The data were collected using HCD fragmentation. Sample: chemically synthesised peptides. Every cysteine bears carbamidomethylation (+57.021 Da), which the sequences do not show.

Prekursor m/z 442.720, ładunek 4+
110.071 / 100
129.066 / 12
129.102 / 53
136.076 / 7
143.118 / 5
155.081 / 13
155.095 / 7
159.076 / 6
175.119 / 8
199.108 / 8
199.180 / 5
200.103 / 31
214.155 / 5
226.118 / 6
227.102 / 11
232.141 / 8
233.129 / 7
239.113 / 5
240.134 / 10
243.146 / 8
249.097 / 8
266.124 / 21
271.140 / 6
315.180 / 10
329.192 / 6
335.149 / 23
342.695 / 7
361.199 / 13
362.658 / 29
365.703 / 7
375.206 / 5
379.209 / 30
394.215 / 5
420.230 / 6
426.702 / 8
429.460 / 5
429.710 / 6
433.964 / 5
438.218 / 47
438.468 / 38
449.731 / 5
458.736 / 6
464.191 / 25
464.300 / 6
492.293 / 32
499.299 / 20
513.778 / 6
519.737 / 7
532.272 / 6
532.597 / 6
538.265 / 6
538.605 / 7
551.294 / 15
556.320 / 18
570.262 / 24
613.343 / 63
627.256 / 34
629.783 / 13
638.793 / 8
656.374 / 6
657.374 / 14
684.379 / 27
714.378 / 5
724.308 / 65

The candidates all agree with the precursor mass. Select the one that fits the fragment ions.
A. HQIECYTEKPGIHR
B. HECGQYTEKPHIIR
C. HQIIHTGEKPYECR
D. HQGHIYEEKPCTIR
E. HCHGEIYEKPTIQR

Choose C, HQIIHTGEKPYECR. Count the b and y ions that match: 3 for A, 1 for B, 17 for C, 2 for D and 1 for E.

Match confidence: 99%
Interpreted peaks:
ion	m/z
imm. H	110.071
y5	724.308
p-H2O++++	438.218
p-NH3++++	438.468
y4	627.256
b4	492.293
b3	379.209
y5++	362.658
y3	464.191
y9++	570.262
y2	335.149
b2	266.124
b3-H2O	361.199
y10-H2O++	629.783
b5++	315.180
y10++	638.793
y1	175.119
b2-NH3	249.097
y6++	426.702
imm. Y	136.076
y8++	519.737
b6++	365.703
a4	464.300
b8++	458.736
TG internal	159.076
b9-H2O++	513.778
b8-H2O++	449.731
HT internal	239.113
b7++	394.215